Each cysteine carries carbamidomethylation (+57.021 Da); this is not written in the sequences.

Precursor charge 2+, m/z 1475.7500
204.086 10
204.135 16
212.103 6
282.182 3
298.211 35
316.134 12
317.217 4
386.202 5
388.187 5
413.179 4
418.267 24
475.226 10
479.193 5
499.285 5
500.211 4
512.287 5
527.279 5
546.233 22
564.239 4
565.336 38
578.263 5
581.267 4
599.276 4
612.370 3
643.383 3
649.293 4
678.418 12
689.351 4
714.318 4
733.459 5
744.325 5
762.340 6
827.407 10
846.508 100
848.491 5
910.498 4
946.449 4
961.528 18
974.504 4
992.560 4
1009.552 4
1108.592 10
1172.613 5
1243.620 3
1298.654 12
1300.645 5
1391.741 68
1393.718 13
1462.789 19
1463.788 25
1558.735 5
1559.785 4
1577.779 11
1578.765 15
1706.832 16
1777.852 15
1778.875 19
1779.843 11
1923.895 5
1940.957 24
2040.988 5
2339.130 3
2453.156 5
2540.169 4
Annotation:
  204.135 y2 +GK
  317.217 y3 +I
  418.267 y4 +T
  565.336 y5 +F
  678.418 y6 +I
  846.508 y8 +PA
  961.528 y9 +D
  1108.592 y10 +F
  1391.741 y12 +PW
  1462.789 y13 +A
  1577.779 y14 +D
  1706.832 y15 +E
  1777.852 y16 +A
  1940.957 y17 +Y
  298.211 b3 +AII
  612.370 b7
  910.498 b10 +PNS
  1009.552 b11 +V
  1172.613 b12 +Y
  1559.785 y14-H2O
  1923.895 y17-NH3
  992.560 b11-NH3
  212.103 PN internal
  282.182 PAI internal
  546.233 PWFD internal
  643.383 PAIFTI internal
  1463.788 y13 M+1
First choice: AIIISGGPNSVYAEDAPWFDPAIFTIGK picked at isotope +1 [0.50]; or AIIISGGPN[Deamidated]SVYAEDAPWFDPAIFTIGK [0.40]
Protein match: GMP synthase [glutamine-hydrolyzing] (GMPS, P49915)
Position in protein: 71-98
Species: Homo sapiens
Observed mass: 2949.485 Da (M+1 peak)

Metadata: Species of origin: Homo sapiens. The protein sample was treated with trypsin for digestion. Fragmentation used: HCD.